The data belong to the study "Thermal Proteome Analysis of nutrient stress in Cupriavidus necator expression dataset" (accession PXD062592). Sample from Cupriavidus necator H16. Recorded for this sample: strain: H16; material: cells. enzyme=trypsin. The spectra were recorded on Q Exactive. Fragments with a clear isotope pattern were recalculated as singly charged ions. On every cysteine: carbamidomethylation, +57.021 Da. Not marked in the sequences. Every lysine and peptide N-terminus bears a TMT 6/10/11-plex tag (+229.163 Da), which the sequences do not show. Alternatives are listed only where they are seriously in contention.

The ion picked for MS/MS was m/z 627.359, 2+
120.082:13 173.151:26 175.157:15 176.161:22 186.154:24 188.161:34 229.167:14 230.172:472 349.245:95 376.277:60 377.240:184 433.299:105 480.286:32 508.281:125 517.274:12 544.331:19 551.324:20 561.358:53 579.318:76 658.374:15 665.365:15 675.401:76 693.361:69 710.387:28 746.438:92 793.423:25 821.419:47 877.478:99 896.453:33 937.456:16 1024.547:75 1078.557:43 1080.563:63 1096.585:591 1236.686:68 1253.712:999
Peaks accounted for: 376.28 y1; 433.30 y2; 561.36 y3; 675.40 y4; 746.44 y5; 877.48 y6; 377.24 b1; 508.28 b2; 579.32 b3; 693.36 b4; 821.42 b5; 544.33 y3-NH3; 658.37 y4-NH3; 349.25 a1; 480.29 a2; 551.32 a3; 665.37 a4; 793.42 a5; 1253.71 precursor; 120.08 imm(F); 230.17 whole tag
Possible identities: {"FMANQGK": "99%"}
Mods: only the fixed ones
Formula: C50[13C]8H94N12[15N]2O14S
Calculated mass: 1252.7004 Da
Matched intensity: 72%
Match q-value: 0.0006
Precursor neutral mass: 1252.703 Da
Order taken from the database: none